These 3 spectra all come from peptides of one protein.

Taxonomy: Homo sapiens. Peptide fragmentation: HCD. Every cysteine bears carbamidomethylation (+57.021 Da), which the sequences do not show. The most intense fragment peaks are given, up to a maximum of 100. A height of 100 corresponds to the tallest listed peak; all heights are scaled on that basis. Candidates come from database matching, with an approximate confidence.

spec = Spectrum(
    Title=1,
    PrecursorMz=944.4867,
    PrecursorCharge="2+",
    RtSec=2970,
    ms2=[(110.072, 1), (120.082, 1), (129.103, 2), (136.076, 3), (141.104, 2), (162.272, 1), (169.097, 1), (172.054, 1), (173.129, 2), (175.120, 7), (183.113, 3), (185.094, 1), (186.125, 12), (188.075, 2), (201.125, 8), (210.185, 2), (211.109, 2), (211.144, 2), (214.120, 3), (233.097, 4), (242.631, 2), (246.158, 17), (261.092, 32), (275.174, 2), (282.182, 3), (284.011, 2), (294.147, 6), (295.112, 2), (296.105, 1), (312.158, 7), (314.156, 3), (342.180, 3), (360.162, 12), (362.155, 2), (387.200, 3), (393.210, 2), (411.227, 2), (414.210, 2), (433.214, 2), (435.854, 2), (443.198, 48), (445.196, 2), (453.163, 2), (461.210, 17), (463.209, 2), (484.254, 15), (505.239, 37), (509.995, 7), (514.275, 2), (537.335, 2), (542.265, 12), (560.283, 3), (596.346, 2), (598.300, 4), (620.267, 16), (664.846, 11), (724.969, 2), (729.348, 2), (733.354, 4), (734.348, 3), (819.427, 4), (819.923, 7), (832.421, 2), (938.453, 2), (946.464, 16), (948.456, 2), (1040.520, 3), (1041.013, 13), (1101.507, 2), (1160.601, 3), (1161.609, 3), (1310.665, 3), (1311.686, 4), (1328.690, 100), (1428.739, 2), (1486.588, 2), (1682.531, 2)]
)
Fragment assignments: 175.120 [y1 +R]; 246.158 [y2 +A]; 505.239 [y5 +GSD]; 620.267 [y6 +N(deam)]; 733.354 [y7 +L]; 832.421 [y8 +V]; 946.464 [y9 +N]; 1160.601 [y11 +TL]; 1328.690 [y13 +PA]; 664.846 [y13^2]; 261.092 [b2 +ME]; 360.162 [b3 +V]; 461.210 [b4 +T]; 560.283 [b5 +V]; 443.198 [b4-18]; 542.265 [b5-18]; 233.097 [a2]; 433.214 [a4]; 141.104 [internal PA-28]; 169.097 [internal PA]; 173.129 [internal VT-28]; 183.113 [internal VT-18]; 186.125 [internal NV-28]; 201.125 [internal VT]; 214.120 [internal NV]; 596.346 [internal PATLNV]; 1161.609 [y11 M+1]
Peptide matches: {"MEVTVPATLNVLN(deam)GSDAR": 0.99}

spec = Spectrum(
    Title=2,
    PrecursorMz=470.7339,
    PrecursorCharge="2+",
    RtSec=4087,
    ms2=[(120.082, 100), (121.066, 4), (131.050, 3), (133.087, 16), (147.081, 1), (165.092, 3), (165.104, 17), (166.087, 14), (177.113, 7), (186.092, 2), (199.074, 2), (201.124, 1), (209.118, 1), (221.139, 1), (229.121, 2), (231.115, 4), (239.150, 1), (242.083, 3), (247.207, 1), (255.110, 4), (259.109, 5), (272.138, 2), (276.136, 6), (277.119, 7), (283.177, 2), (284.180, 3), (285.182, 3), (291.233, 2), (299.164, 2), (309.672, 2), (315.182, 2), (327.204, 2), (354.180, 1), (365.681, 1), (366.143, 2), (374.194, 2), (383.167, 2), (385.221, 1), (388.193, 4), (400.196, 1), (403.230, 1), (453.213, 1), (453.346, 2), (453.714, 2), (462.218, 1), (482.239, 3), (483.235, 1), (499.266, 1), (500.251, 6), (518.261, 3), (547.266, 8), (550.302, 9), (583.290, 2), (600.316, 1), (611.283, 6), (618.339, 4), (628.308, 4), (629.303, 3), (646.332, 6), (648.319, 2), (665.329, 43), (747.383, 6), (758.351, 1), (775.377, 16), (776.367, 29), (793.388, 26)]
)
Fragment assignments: 166.087 [y1 +F]; 550.302 [y4 +RVE]; 665.329 [y5 +D]; 793.388 [y6 +Q]; 276.136 [b2 +FQ]; 547.266 [b4 +DR]; 646.332 [b5 +V]; 775.377 [b6 +E]; 388.193 [b6^2]; 277.119 [y2-18]; 776.367 [y6-17]; 259.109 [b2-17]; 629.303 [b5-17]; 758.351 [b6-17]; 618.339 [a5]; 747.383 [a6]; 462.218 [precursor-17^2]; 201.124 [internal VE-28]; 229.121 [internal VE]; 272.138 [internal DR]; 385.221 [internal RVE]; 400.196 [internal QDR]; 499.266 [internal QDRV]; 500.251 [internal DRVE]; 120.082 [F immonium]
Peptide matches: {"FQDRVEF": 0.99}

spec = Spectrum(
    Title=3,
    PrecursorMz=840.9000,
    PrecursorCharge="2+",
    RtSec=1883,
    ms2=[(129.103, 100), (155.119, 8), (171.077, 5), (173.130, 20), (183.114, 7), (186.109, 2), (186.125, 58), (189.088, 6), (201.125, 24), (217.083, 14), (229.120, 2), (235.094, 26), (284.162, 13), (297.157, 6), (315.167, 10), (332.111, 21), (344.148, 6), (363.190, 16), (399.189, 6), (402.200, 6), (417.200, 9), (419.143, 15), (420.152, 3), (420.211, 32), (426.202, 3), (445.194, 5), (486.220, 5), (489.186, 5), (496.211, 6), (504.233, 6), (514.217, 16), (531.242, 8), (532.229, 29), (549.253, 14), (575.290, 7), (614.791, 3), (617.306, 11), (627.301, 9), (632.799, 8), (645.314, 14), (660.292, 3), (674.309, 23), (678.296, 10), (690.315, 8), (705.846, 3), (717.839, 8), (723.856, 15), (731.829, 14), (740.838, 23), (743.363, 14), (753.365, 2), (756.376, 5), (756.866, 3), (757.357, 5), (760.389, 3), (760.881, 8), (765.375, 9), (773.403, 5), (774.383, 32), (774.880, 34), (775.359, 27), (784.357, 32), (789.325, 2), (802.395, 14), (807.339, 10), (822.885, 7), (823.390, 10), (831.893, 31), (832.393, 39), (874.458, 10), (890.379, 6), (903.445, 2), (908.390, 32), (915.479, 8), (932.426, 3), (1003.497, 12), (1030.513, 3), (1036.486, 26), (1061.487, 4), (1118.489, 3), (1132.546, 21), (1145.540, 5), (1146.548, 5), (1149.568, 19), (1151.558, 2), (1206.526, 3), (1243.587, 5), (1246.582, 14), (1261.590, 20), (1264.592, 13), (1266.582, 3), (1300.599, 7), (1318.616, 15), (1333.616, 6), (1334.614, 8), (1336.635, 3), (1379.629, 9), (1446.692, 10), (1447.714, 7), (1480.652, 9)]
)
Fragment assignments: 235.094 [y2 +TD]; 363.190 [y3 +K]; 420.211 [y4 +G]; 549.253 [y5 +E]; 678.296 [y6 +E]; 807.339 [y7 +E]; 908.390 [y8 +T]; 1036.486 [y9 +K]; 1149.568 [y10 +L]; 575.290 [y10^2]; 1264.592 [y11 +D]; 632.799 [y11^2]; 1379.629 [y12 +D]; 690.315 [y12^2]; 740.838 [y13^2 +T]; 784.357 [y14^2 +S]; 201.125 [b2 +LS]; 417.200 [b4 +TD]; 532.229 [b5 +D]; 645.314 [b6 +L]; 773.403 [b7 +K]; 874.458 [b8 +T]; 1003.497 [b9 +E]; 1132.546 [b10 +E]; 1261.590 [b11 +E]; 1318.616 [b12 +G]; 1446.692 [b13 +K]; 723.856 [b13^2]; 774.383 [b14^2 +T]; 217.083 [y2-18]; 402.200 [y4-18]; 531.242 [y5-18]; 660.292 [y6-18]; 789.325 [y7-18]; 890.379 [y8-18]; 1246.582 [y11-18]; 731.829 [y13-18^2]; 775.359 [y14-18^2]; 183.114 [b2-18]; 284.162 [b3-18]; 399.189 [b4-18]; 514.217 [b5-18]; 627.301 [b6-18]; 756.376 [b7-17]; 1243.587 [b11-18]; 1300.599 [b12-18]; 765.375 [b14-18^2]; 173.130 [a2]; 504.233 [a5]; 831.893 [precursor-18^2]; 832.393 [precursor-17^2]; 171.077 [internal ST-18]; 186.125 [internal GK]; 189.088 [internal ST]; 229.120 [internal DL]; 297.157 [internal EGK-18]; 315.167 [internal EGK]; 332.111 [internal TDD]; 344.148 [internal DDL]; 419.143 [internal STDD]; 445.194 [internal TDDL]; 489.186 [internal TEEE]; 774.880 [b14^2 M+1]
Peptide matches: {"LSTDDLKTEEEGKTD": 0.99}

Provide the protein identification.
Sodium channel regulatory subunit beta-2 (SCN2B, O60939).

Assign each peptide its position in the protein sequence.
MEVTVPATLNVLNGSDAR (30-47), FQDRVEF (95-101), LSTDDLKTEEEGKTD (191-205).

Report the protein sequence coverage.
The peptides cover 40 of the 215 residues, i.e. 19%.